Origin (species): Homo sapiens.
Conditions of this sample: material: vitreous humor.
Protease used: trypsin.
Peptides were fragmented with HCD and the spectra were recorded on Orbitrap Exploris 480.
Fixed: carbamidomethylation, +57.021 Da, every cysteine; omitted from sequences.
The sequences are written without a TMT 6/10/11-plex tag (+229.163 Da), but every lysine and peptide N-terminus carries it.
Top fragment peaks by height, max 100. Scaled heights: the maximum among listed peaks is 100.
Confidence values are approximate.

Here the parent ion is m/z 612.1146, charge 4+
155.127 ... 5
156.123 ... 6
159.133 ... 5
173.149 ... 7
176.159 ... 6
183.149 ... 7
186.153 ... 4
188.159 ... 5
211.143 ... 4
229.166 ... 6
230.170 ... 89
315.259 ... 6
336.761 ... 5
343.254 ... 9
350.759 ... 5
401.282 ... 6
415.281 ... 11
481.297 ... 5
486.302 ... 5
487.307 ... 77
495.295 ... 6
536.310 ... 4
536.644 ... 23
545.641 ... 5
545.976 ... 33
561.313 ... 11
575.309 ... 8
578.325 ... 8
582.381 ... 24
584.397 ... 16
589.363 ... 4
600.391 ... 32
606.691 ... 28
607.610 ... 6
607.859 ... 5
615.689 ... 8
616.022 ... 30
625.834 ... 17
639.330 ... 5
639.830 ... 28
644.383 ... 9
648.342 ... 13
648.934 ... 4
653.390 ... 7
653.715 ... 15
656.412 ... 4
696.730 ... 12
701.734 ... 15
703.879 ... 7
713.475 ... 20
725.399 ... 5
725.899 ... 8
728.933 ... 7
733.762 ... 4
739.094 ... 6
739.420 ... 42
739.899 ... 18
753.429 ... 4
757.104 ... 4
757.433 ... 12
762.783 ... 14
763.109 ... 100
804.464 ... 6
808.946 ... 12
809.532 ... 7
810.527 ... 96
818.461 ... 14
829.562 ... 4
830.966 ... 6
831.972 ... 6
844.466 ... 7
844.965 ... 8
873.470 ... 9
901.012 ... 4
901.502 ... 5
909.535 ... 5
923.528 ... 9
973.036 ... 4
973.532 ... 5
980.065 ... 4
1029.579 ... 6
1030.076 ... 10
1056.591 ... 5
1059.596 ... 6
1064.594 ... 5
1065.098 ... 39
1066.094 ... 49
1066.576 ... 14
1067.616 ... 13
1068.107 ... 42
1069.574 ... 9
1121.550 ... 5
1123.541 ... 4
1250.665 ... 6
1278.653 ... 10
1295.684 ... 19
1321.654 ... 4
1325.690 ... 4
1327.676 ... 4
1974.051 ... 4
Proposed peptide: LKECCEKPLLE(-h2o)K - fairly confident
PTMs: dehydration on E11
Chemical formula: C98[13C]16H193N21[15N]4O28S2
Monoisotopic mass: 2444.4306 Da
Error: -0.6 ppm
Share of listed intensity explained: 45%
Cleavages seen: 10 of 11
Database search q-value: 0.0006
Protein match: Albumin (ALB, P02768)
Residues: 299-310
Organism: Homo sapiens
Order not fixed by the main ion series: E11-K12
Ions assigned: y5 (810.527), cleaved tag (230.170), y2 (487.307), b7(3+) (545.976), y3 (600.391), b9(3+) (616.022), b6(2+) (639.830), y3-H2O (582.381), y4 (713.475), y6(2+) (584.397), b10(3+) (653.715), y11(3+) (701.734), b7(2+) (818.461), y9(2+) (808.946), b3(2+) (415.281), b6 (1278.653), b1 (343.254), y10(2+) (873.470), b9(2+) (923.528), b8(3+) (578.325), b5(2+) (575.309), y8(2+) (728.933), parent-H2O(4+) (607.610), a6 (1250.665), a1 (315.259), b4(2+) (495.295), parent-NH3(4+) (607.859), b2(2+) (350.759), b10(2+) (980.065)